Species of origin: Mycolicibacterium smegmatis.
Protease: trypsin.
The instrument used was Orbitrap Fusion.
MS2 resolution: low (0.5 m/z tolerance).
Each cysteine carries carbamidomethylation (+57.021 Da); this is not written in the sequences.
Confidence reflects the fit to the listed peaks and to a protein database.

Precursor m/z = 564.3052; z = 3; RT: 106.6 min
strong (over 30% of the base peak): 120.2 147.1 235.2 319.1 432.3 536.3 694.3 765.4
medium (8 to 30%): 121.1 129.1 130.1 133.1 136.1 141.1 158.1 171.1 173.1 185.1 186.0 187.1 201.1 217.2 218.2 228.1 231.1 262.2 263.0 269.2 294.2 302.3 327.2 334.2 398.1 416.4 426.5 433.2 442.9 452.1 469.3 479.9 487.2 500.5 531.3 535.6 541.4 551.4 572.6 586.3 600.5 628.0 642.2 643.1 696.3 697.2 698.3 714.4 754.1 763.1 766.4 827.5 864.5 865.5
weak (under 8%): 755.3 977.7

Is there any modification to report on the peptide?
No, nothing to report.

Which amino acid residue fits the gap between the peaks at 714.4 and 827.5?
Gap of 113.1 observed, consistent with residue mass 113.1 for leucine or isoleucine (L/I).

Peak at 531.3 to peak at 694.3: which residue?
Observed 163.0, residue mass 163.1, matched to tyrosine (Y).

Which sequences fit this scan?
NATEAINLVAYVLGDK (99%)

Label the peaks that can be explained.
147.1 -> y1 | 262.2 -> y2 | 319.1 -> y3 | 432.3 -> y4 | 531.3 -> y5 | 694.3 -> y6 | 765.4 -> y7 | 864.5 -> y8 | 977.7 -> y9 | 186.0 -> b2 | 487.2 -> b5 | 714.4 -> b7 | 827.5 -> b8 | 129.1 -> y1-18 | 269.2 -> b3-18 | 398.1 -> b4-18 | 469.3 -> b5-18 | 158.1 -> a2 | 136.1 -> immonium Y | 433.2 -> y4 13C | 766.4 -> y7 13C | 865.5 -> y8 13C

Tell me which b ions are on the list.
b2, b5, b7 and b8.